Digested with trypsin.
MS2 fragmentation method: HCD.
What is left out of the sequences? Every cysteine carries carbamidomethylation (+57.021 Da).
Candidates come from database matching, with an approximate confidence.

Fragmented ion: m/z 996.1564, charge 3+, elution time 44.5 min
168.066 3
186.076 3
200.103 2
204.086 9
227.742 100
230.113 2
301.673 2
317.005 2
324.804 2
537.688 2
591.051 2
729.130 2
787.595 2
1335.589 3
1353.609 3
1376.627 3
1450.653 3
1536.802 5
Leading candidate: LQGLLQDLGEAAAQQPPPTSPGWDTGQNP
Assignment confidence: 60%
Close rivals: nothing close
Observed mass: 2985.447 Da
Assignments: 230.113 [y(2)], 1335.589 [y(13)-18], 1353.609 [y(13)], 1450.653 [y(14)], 1536.802 [b(15)]